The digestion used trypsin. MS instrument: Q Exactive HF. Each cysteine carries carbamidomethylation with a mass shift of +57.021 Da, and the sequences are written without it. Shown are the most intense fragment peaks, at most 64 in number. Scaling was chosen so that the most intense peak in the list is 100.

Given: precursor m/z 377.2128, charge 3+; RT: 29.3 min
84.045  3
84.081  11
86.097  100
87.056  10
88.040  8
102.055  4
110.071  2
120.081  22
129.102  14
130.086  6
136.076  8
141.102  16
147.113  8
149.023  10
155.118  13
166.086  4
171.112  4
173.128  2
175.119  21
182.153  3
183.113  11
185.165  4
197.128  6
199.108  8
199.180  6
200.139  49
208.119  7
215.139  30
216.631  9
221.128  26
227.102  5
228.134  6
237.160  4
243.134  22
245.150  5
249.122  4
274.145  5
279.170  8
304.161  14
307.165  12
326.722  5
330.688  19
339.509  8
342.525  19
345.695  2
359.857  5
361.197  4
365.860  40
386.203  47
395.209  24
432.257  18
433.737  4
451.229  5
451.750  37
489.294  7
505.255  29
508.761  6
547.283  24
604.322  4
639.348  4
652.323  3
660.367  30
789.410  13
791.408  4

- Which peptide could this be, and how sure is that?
  NILEIDKER
Reliability: very strong

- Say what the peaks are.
  84.045: Imm-E-18; 84.081: Imm-K-17; 86.097: Imm-L/I; 87.056: a(1); 88.040: Imm-D; 102.055: Imm-E; 175.119: y(1); 200.139: a(2); 208.119: y(3)-17(2+); 215.139: internal LE-28; 216.631: y(3)(2+); 228.134: b(2); 243.134: internal LE; 274.145: y(4)(2+); 304.161: y(2); 330.688: y(5)(2+); 386.203: y(6)-18(2+); 395.209: y(6)(2+); 432.257: y(3); 451.750: y(7)(2+); 547.283: y(4); 660.367: y(5); 789.410: y(6)

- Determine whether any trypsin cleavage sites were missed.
  Total missed: 1 (after K7).

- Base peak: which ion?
  The peak at m/z 86.097 is Imm-L/I: the immonium ion of leucine or isoleucine.

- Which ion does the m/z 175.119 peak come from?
  m/z 175.119, ion y(1), the last residue (R), charge 1+.